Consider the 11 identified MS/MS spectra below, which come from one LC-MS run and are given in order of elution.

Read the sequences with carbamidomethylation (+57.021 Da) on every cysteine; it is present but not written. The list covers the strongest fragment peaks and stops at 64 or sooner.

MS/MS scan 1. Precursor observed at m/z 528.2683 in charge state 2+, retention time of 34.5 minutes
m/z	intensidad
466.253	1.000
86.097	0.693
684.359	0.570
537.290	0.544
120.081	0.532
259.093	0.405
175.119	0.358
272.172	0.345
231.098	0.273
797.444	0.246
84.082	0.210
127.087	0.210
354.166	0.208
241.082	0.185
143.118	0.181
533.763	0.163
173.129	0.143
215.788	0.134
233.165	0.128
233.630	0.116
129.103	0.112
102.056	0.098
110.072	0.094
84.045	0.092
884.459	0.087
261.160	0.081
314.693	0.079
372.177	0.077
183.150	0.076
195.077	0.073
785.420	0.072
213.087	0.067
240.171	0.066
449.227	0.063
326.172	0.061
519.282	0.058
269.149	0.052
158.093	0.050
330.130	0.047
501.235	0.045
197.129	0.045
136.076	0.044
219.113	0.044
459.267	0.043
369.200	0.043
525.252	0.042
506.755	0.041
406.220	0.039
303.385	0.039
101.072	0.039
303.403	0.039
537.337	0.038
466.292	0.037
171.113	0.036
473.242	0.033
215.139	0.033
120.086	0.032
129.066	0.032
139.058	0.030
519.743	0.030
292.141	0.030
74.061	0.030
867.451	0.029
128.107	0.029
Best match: EELFAPGHR
How sure: high, 99%
Alternatives: none
PTMs: none | Formula: C47H70N14O14 | Calculated mass: 1054.5196 Da | Precursor mass error: +2.3 ppm | Observed mass: 1054.522 Da
Assigned peaks: 175.119 is y1 | 369.200 is y3 | 466.253 is y4 | 233.630 is y4++ | 537.290 is y5 | 269.149 is y5++ | 684.359 is y6 | 797.444 is y7 | 259.093 is b2 | 372.177 is b3 | 158.093 is y1-NH3 | 449.227 is y4-NH3 | 241.082 is b2-H2O | 354.166 is b3-H2O | 501.235 is b4-H2O | 102.056 is a1 | 231.098 is a2 | 219.113 is internal-FA | 233.165 is internal-LF-CO | 261.160 is internal-LF | 292.141 is internal-PGH | 84.045 is imm. E-H2O | 86.097 is imm. L/I | 110.072 is imm. H | 120.081 is imm. F

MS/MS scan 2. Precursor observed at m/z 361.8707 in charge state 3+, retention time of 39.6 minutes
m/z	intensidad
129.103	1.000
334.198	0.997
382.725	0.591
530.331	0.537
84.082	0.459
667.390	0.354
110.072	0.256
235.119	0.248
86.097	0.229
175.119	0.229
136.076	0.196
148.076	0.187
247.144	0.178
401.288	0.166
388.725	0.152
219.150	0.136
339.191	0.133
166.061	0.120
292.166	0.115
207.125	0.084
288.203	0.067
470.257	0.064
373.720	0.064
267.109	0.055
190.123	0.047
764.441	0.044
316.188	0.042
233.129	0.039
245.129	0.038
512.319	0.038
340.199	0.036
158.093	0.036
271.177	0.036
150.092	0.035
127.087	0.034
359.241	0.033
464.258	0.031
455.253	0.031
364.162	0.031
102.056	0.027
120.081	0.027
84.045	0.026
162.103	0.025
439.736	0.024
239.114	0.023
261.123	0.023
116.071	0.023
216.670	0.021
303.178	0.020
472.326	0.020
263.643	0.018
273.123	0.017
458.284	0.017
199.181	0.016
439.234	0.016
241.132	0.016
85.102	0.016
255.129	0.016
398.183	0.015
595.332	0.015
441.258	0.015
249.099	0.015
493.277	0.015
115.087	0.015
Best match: RYSFEILR
How sure: high, 99%
Alternatives: none
PTMs: none | Formula: C50H78N14O13 | Calculated mass: 1082.5873 Da | Precursor mass error: +2.8 ppm | Observed mass: 1082.590 Da
Assigned peaks: 175.119 is y1 | 288.203 is y2 | 401.288 is y3 | 530.331 is y4 | 764.441 is y6 | 382.725 is y6++ | 464.258 is y7++ | 455.253 is b7++ | 158.093 is y1-NH3 | 271.177 is y2-NH3 | 512.319 is y4-H2O | 373.720 is y6-H2O++ | 84.045 is imm. E-H2O | 86.097 is imm. L/I | 102.056 is imm. E | 120.081 is imm. F | 136.076 is imm. Y

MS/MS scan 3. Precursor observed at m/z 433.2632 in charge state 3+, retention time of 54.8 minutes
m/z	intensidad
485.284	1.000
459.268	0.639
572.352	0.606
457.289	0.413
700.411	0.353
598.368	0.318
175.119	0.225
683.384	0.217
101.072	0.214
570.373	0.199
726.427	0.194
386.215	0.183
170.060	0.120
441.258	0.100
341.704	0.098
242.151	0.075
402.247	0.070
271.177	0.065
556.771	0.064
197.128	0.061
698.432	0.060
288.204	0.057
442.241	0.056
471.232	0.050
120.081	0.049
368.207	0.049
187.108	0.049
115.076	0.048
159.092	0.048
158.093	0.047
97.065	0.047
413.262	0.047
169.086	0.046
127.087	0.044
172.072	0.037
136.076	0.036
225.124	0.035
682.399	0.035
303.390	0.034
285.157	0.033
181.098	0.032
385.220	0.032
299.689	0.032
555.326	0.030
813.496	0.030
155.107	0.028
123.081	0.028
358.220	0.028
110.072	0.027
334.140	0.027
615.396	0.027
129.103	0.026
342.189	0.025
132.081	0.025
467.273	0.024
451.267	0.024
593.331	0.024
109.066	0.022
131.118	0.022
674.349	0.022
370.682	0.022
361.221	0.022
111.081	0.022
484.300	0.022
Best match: RGATVIQLGNLR
How sure: high, 99%
Alternatives: none
PTMs: none | Formula: C55H100N20O16 | Calculated mass: 1296.7626 Da | Precursor mass error: +4.0 ppm | Observed mass: 1296.768 Da
Assigned peaks: 175.119 is y1 | 288.204 is y2 | 402.247 is y3 | 459.268 is y4 | 572.352 is y5 | 700.411 is y6 | 813.496 is y7 | 386.215 is b4 | 485.284 is b5 | 598.368 is b6 | 299.689 is b6++ | 726.427 is b7 | 158.093 is y1-NH3 | 271.177 is y2-NH3 | 385.220 is y3-NH3 | 441.258 is y4-H2O | 442.241 is y4-NH3 | 555.326 is y5-NH3 | 683.384 is y6-NH3 | 368.207 is b4-H2O | 467.273 is b5-H2O | 358.220 is a4 | 457.289 is a5 | 570.373 is a6 | 698.432 is a7 | 172.072 is internal-GN | 242.151 is internal-IQ | 285.157 is internal-LGN | 101.072 is imm. Q

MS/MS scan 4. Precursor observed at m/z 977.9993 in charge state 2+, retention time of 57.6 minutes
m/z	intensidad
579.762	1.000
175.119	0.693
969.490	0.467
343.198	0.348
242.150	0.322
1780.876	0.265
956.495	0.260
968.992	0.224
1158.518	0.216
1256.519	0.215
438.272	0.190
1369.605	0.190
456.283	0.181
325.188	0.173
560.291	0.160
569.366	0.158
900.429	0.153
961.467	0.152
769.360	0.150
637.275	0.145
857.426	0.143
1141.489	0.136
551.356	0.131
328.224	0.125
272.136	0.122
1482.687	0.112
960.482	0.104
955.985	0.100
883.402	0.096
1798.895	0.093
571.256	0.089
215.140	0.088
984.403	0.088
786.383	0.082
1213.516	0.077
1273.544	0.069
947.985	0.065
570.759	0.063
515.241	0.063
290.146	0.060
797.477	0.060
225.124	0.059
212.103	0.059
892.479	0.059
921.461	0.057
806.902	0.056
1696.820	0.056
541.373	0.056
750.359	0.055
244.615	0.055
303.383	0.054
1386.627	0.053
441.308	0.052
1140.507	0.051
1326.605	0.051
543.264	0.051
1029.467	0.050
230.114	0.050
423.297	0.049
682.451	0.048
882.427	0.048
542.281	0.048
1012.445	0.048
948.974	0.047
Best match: LQTLLIDEENPENRDR
How sure: high, 99%
Alternatives: none
PTMs: none | Formula: C81H135N25O31 | Calculated mass: 1953.9756 Da | Precursor mass error: +4.3 ppm | Observed mass: 1953.984 Da
Assigned peaks: 175.119 is y1 | 290.146 is y2 | 560.291 is y4 | 786.383 is y6 | 900.429 is y7 | 1029.467 is y8 | 515.241 is y8++ | 1158.518 is y9 | 579.762 is y9++ | 1273.544 is y10 | 637.275 is y10++ | 1386.627 is y11 | 750.359 is y12++ | 806.902 is y13++ | 857.426 is y14++ | 921.461 is y15++ | 242.150 is b2 | 343.198 is b3 | 456.283 is b4 | 569.366 is b5 | 682.451 is b6 | 797.477 is b7 | 1780.876 is b15 | 272.136 is y2-H2O | 542.281 is y4-H2O | 543.264 is y4-NH3 | 769.360 is y6-NH3 | 882.427 is y7-H2O | 883.402 is y7-NH3 | 1012.445 is y8-NH3 | 1140.507 is y9-H2O | 1141.489 is y9-NH3 | 570.759 is y9-H2O++ | 1256.519 is y10-NH3 | 1369.605 is y11-NH3 | 1482.687 is y12-NH3 | 1696.820 is y14-NH3 | 225.124 is b2-NH3 | 325.188 is b3-H2O | 438.272 is b4-H2O | 551.356 is b5-H2O | 541.373 is a5 | 968.992 is prec-H2O++ | 969.490 is prec-NH3++ | 212.103 is internal-NP | 215.140 is internal-TL | 230.114 is internal-QT | 328.224 is internal-TLL | 441.308 is internal-TLLI | 571.256 is y9-H2O++ iso1

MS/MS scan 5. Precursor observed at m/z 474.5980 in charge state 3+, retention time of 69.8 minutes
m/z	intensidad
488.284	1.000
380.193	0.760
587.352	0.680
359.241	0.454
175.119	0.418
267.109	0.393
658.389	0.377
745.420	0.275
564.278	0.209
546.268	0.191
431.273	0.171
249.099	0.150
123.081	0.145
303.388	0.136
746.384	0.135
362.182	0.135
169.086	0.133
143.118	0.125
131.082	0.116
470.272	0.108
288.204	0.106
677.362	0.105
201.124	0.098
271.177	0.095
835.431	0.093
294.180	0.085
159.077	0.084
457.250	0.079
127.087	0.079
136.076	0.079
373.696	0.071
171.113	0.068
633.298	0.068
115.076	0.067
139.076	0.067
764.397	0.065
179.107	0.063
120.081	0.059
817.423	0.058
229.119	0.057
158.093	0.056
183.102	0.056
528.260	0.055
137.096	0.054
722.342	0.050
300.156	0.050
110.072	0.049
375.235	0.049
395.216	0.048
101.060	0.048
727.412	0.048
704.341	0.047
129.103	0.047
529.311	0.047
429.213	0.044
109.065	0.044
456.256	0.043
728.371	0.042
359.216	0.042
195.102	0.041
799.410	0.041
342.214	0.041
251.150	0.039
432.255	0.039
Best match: EHIPSLSAVEALR
How sure: high, 99%
Alternatives: none
PTMs: none | Formula: C62H104N18O20 | Calculated mass: 1420.7674 Da | Precursor mass error: +3.3 ppm | Observed mass: 1420.772 Da
Assigned peaks: 175.119 is y1 | 288.204 is y2 | 359.241 is y3 | 488.284 is y4 | 587.352 is y5 | 294.180 is y5++ | 658.389 is y6 | 745.420 is y7 | 267.109 is b2 | 380.193 is b3 | 564.278 is b5 | 677.362 is b6 | 764.397 is b7 | 835.431 is b8 | 158.093 is y1-NH3 | 271.177 is y2-NH3 | 342.214 is y3-NH3 | 470.272 is y4-H2O | 727.412 is y7-H2O | 249.099 is b2-H2O | 362.182 is b3-H2O | 546.268 is b5-H2O | 746.384 is b7-H2O | 373.696 is b7-H2O++ | 817.423 is b8-H2O | 131.082 is internal-SA-CO | 143.118 is internal-AV-CO | 159.077 is internal-SA | 171.113 is internal-AV | 201.124 is internal-SL | 229.119 is internal-VE | 251.150 is internal-HI | 300.156 is internal-AVE | 110.072 is imm. H

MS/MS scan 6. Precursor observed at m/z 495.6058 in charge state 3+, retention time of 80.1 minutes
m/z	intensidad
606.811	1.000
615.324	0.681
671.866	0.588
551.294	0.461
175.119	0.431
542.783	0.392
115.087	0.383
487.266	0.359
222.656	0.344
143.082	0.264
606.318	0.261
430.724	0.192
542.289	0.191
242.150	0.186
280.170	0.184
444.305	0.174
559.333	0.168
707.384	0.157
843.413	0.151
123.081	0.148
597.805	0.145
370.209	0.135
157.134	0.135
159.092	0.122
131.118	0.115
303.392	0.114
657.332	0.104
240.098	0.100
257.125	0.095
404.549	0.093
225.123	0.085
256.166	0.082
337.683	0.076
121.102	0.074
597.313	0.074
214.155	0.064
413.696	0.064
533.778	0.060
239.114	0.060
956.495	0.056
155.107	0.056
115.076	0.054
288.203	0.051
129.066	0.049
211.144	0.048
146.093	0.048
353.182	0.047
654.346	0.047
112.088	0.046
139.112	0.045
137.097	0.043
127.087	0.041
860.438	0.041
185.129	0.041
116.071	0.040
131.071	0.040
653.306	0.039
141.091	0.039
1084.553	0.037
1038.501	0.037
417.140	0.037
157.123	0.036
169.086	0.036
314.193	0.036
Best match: AAIQQLWDDIRR
How sure: high, 99%
Alternatives: none
PTMs: none | Formula: C65H105N21O19 | Calculated mass: 1483.7896 Da | Precursor mass error: +4.0 ppm | Observed mass: 1483.796 Da
Assigned peaks: 175.119 is y1 | 444.305 is y3 | 222.656 is y3++ | 559.333 is y4 | 280.170 is y4++ | 337.683 is y5++ | 860.438 is y6 | 430.724 is y6++ | 487.266 is y7++ | 551.294 is y8++ | 615.324 is y9++ | 671.866 is y10++ | 707.384 is y11++ | 143.082 is b2 | 256.166 is b3 | 314.193 is y2-NH3 | 657.332 is y5-NH3 | 843.413 is y6-NH3 | 956.495 is y7-NH3 | 1084.553 is y8-NH3 | 542.289 is y8-H2O++ | 542.783 is y8-NH3++ | 606.318 is y9-H2O++ | 606.811 is y9-NH3++ | 115.087 is a2 | 157.134 is internal-AI-CO | 185.129 is internal-AI | 214.155 is internal-IQ-CO | 242.150 is internal-IQ | 257.125 is internal-QQ | 370.209 is internal-IQQ | 417.140 is internal-WDD | 112.088 is imm. R-NH3 | 159.092 is imm. W

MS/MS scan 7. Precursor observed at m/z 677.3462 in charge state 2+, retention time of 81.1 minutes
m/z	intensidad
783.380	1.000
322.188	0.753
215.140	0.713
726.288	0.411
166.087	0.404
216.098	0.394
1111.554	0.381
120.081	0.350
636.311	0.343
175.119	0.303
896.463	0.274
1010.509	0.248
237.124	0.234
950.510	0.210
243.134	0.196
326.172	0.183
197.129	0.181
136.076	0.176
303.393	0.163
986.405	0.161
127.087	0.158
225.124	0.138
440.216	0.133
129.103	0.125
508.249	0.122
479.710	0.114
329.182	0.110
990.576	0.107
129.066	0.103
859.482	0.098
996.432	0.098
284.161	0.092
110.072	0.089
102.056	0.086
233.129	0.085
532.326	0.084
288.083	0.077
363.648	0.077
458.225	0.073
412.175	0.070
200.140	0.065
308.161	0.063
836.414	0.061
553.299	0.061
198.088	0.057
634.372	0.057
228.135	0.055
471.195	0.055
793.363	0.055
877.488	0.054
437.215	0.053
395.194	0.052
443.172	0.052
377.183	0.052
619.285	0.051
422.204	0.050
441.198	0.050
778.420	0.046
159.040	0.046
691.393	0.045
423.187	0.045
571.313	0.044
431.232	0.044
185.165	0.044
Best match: EITNIFQADFR
How sure: high, 99%
Alternatives: none
PTMs: none | Formula: C61H92N16O19 | Calculated mass: 1352.6725 Da | Precursor mass error: +4.0 ppm | Observed mass: 1352.678 Da
Assigned peaks: 175.119 is y1 | 322.188 is y2 | 437.215 is y3 | 508.249 is y4 | 636.311 is y5 | 783.380 is y6 | 896.463 is y7 | 1010.509 is y8 | 1111.554 is y9 | 243.134 is b2 | 458.225 is b4 | 571.313 is b5 | 619.285 is y5-NH3 | 225.124 is b2-H2O | 326.172 is b3-H2O | 440.216 is b4-H2O | 441.198 is b4-NH3 | 553.299 is b5-H2O | 102.056 is a1 | 215.140 is a2 | 198.088 is internal-TN-H2O | 200.140 is internal-NI-CO | 216.098 is internal-TN | 228.135 is internal-NI | 329.182 is internal-ITN | 120.081 is imm. F

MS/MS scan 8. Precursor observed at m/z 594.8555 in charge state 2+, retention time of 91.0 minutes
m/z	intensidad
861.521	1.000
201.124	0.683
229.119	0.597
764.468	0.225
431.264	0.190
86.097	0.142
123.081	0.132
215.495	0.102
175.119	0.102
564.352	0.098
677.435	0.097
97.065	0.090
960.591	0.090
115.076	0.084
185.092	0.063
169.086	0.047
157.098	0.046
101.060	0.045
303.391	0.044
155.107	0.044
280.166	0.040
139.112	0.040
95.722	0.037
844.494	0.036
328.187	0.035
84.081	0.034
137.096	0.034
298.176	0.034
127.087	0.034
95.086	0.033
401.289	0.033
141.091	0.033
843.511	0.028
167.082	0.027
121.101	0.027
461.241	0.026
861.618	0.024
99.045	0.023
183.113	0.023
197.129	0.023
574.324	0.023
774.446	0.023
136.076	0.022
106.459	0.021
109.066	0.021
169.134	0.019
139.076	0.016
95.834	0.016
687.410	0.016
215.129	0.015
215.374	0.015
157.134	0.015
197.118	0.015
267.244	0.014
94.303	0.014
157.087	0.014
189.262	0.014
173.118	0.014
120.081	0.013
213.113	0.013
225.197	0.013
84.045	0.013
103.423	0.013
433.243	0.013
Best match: DIVPSLYLLR
How sure: high, 99%
Alternatives: none
PTMs: none | Formula: C56H93N13O15 | Calculated mass: 1187.6914 Da | Precursor mass error: +4.2 ppm | Observed mass: 1187.696 Da
Assigned peaks: 175.119 is y1 | 401.289 is y3 | 564.352 is y4 | 677.435 is y5 | 764.468 is y6 | 861.521 is y7 | 431.264 is y7++ | 960.591 is y8 | 229.119 is b2 | 328.187 is b3 | 843.511 is y7-H2O | 844.494 is y7-NH3 | 201.124 is a2 | 157.098 is internal-PS-CO | 167.082 is internal-PS-H2O | 169.134 is internal-VP-CO | 185.092 is internal-PS | 197.129 is internal-VP | 280.166 is internal-PSL-H2O | 298.176 is internal-PSL | 461.241 is internal-PSLY | 574.324 is internal-PSLYL | 687.410 is internal-PSLYLL | 86.097 is imm. L/I | 136.076 is imm. Y

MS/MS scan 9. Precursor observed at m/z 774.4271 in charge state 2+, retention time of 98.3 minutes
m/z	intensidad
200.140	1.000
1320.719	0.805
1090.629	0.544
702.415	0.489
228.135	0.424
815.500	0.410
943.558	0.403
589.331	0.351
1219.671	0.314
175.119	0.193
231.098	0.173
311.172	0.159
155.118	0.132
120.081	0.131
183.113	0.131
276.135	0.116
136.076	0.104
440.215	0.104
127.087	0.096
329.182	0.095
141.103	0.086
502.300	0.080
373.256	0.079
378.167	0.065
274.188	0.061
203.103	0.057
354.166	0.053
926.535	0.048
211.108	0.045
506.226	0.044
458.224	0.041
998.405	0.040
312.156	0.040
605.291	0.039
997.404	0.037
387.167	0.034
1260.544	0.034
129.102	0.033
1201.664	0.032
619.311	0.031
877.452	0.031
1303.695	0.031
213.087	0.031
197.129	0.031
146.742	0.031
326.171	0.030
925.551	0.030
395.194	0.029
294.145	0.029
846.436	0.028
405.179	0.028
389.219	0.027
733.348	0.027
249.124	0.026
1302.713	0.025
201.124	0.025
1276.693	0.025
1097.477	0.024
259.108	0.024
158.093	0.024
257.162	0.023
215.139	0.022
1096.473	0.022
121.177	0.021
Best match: NITEFQILSEVVR
How sure: high, 99%
Alternatives: none
PTMs: none | Formula: C69H114N18O22 | Calculated mass: 1546.8355 Da | Precursor mass error: +2.7 ppm | Observed mass: 1546.840 Da
Assigned peaks: 175.119 is y1 | 274.188 is y2 | 373.256 is y3 | 502.300 is y4 | 589.331 is y5 | 702.415 is y6 | 815.500 is y7 | 943.558 is y8 | 1090.629 is y9 | 1219.671 is y10 | 1320.719 is y11 | 228.135 is b2 | 329.182 is b3 | 458.224 is b4 | 605.291 is b5 | 733.348 is b6 | 846.436 is b7 | 158.093 is y1-NH3 | 257.162 is y2-NH3 | 925.551 is y8-H2O | 926.535 is y8-NH3 | 1201.664 is y10-H2O | 1302.713 is y11-H2O | 1303.695 is y11-NH3 | 211.108 is b2-NH3 | 311.172 is b3-H2O | 312.156 is b3-NH3 | 440.215 is b4-H2O | 200.140 is a2 | 183.113 is internal-LS-H2O | 197.129 is internal-IT-H2O | 201.124 is internal-LS | 203.103 is internal-TE-CO | 213.087 is internal-TE-H2O | 215.139 is internal-IT | 231.098 is internal-TE | 276.135 is internal-FQ | 378.167 is internal-TEF | 387.167 is internal-EFQ-H2O | 389.219 is internal-FQI | 405.179 is internal-EFQ | 506.226 is internal-TEFQ | 120.081 is imm. F

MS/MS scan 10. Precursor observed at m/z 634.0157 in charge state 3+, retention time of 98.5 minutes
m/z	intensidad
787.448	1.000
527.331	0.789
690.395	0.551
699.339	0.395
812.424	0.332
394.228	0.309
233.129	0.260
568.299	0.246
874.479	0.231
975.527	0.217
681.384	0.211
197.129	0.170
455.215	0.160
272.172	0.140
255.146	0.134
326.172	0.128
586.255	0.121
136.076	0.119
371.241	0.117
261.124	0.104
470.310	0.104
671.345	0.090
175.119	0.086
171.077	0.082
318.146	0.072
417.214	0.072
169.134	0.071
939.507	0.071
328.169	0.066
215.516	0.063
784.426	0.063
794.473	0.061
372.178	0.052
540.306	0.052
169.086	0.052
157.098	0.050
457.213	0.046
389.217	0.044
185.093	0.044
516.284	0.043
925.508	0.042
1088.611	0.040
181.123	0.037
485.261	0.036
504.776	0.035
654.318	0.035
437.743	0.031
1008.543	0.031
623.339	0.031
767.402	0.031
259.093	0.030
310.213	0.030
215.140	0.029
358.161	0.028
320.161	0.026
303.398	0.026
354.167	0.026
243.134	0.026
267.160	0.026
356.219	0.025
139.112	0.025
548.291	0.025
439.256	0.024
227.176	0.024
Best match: MPVEELILTSPYGVVPR
How sure: high, 99%
Alternatives: none
PTMs: none | Formula: C87H142N20O25S | Calculated mass: 1899.0176 Da | Precursor mass error: +4.0 ppm | Observed mass: 1899.025 Da
Assigned peaks: 175.119 is y1 | 272.172 is y2 | 371.241 is y3 | 470.310 is y4 | 527.331 is y5 | 690.395 is y6 | 787.448 is y7 | 394.228 is y7++ | 874.479 is y8 | 437.743 is y8++ | 975.527 is y9 | 1088.611 is y10 | 328.169 is b3 | 457.213 is b4 | 586.255 is b5 | 699.339 is b6 | 812.424 is b7 | 925.508 is b8 | 255.146 is y2-NH3 | 1008.543 is b9-H2O | 671.345 is a6 | 784.426 is a7 | 157.098 is internal-GV | 169.134 is internal-PV-CO | 185.093 is internal-SP | 197.129 is internal-PV | 215.140 is internal-LT | 227.176 is internal-LI | 233.129 is internal-PY-CO | 243.134 is internal-EL | 259.093 is internal-EE | 261.124 is internal-PY | 318.146 is internal-PYG | 320.161 is internal-YGV | 326.172 is internal-PVE | 354.167 is internal-EEL-H2O | 356.219 is internal-ELI | 358.161 is internal-VEE | 372.178 is internal-EEL | 417.214 is internal-PYGV | 455.215 is internal-PVEE | 485.261 is internal-EELI | 516.284 is internal-PYGVV | 568.299 is internal-PVEEL | 681.384 is internal-PVEELI | 136.076 is imm. Y

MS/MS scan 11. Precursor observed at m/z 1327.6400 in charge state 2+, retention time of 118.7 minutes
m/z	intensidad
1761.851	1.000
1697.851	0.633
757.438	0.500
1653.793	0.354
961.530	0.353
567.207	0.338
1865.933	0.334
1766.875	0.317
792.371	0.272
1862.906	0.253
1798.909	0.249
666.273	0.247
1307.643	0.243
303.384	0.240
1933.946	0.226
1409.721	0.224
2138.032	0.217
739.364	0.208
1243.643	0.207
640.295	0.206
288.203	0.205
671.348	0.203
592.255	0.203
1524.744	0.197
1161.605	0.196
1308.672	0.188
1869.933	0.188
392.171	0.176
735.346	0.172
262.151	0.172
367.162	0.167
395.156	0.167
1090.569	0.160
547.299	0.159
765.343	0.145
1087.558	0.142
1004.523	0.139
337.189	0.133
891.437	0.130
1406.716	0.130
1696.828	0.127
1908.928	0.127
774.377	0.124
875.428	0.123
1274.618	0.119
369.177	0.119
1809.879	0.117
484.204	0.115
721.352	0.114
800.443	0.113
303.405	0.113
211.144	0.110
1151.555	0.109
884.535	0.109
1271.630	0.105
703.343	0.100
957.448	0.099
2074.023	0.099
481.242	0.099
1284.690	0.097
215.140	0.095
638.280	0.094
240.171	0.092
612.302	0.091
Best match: STGVTAGFATPEEVGVM[Oxidation]IVSLAEGCR
How sure: fairly high, 90%
Alternatives: none
PTMs: oxidation on M17 | Formula: C112H184N30O40S2 | Calculated mass: 2653.2728 Da | Precursor mass error: -2.8 ppm | Observed mass: 2653.265 Da
Assigned peaks: 392.171 is y3 | 592.255 is y5 | 792.371 is y7 | 891.437 is y8 | 1004.523 is y9 | 1151.555 is y10 | 1307.643 is y12 | 1406.716 is y13 | 1761.851 is y16 | 1933.946 is y18 | 2138.032 is y20 | 721.352 is b8 | 1862.906 is b19 | 1087.558 is y10-CH4SO | 1243.643 is y12-CH4SO | 1697.851 is y16-CH4SO | 1798.909 is y17-CH4SO | 1869.933 is y18-CH4SO | 2074.023 is y20-CH4SO | 703.343 is b8-H2O | 774.377 is b9-H2O | 875.428 is b10-H2O

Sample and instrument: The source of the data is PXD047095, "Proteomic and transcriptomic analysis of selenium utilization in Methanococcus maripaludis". Species of origin: Methanococcus maripaludis. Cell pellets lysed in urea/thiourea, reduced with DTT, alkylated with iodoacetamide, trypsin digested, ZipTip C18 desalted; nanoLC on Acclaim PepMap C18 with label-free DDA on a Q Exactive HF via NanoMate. The sample: strain: JJ (DSM 2067); genome: CP026606; material: cells; medium: McSe medium. The proteins underwent trypsin digestion. The spectra were recorded with HCD fragmentation.